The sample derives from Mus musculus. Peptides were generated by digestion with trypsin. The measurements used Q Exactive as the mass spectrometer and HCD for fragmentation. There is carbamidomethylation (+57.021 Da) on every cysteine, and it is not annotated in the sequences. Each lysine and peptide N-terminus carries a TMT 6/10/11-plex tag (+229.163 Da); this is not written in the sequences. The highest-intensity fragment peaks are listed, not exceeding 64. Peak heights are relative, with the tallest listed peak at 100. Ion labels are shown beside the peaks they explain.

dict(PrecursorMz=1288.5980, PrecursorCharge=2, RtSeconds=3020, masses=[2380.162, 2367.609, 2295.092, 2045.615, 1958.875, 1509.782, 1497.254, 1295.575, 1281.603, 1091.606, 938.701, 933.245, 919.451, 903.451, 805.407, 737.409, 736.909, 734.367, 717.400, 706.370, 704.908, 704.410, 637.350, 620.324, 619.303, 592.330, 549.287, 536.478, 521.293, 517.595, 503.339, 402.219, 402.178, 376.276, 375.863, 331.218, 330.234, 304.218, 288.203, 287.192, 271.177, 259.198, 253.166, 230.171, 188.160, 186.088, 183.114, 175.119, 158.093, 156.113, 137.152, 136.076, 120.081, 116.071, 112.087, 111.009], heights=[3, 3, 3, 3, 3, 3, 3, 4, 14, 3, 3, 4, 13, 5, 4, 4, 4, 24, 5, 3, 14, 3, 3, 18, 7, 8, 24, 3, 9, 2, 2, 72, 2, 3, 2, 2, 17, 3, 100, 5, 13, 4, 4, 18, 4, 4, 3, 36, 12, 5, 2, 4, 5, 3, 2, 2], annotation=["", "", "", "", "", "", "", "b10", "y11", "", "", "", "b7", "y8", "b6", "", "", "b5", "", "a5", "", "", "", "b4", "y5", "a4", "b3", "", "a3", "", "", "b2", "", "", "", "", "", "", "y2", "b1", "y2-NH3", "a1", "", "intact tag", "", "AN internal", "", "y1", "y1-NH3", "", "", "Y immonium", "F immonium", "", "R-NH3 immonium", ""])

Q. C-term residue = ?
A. Arginine, symbol R.

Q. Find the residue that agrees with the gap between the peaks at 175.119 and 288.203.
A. The peaks are 113.084 apart, matching leucine or isoleucine (L/I) with residue mass 113.084.

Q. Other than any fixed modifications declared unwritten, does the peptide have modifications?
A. Modifications to report: none.

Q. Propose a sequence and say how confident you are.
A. {"GDFANANNFDNTYGQVSEDLR": "99%"}

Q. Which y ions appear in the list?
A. y1, y2, y5, y8 and y11.

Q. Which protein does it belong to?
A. Fibrinogen alpha chain (Fga, E9PV24), residues 116 to 136.

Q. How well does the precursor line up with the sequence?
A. Theoretical m/z = 1288.5962, thus error = +1.4 ppm.